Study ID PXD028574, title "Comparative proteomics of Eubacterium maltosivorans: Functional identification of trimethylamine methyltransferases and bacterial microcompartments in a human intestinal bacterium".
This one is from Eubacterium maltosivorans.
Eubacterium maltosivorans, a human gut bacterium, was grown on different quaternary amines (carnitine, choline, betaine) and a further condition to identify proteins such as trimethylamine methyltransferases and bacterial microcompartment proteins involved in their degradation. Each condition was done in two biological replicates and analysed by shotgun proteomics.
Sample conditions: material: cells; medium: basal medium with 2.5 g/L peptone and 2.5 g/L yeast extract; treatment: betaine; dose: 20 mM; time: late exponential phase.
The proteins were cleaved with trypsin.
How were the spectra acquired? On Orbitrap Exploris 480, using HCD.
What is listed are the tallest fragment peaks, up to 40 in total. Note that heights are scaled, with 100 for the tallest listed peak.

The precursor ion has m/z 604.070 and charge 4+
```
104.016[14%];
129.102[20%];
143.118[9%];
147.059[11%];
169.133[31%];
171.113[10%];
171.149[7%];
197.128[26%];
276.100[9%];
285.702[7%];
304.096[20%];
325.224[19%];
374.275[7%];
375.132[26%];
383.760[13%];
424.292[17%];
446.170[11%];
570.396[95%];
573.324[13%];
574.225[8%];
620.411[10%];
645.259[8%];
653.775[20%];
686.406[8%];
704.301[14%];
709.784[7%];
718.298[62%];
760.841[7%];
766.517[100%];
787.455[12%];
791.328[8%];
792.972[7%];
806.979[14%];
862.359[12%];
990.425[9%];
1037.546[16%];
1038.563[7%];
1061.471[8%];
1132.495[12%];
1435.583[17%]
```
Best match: C[+71.0371]EAAQAAGRFDDEIVPVPVKVK - toss-up
Observed mass: 2412.251 Da
Marked peaks: y7+ at 766.517, y5+ at 570.396, b13++ at 718.298, internal-VP-CO at 169.133, internal-VP at 197.128, b3+ at 375.132, b2+ at 304.096, b12++ at 653.775, y1-H2O+ at 129.102, internal-PVK at 325.224, b13+ at 1435.583, internal-VPVK at 424.292, y7++ at 383.760, b4+ at 446.170, a1+ at 147.059, internal-PVPVKV at 620.411, a2+ at 276.100, b6+ at 645.259, b5+ at 574.225, y5++ at 285.702, b13-NH3++ at 709.784, y3+ at 374.275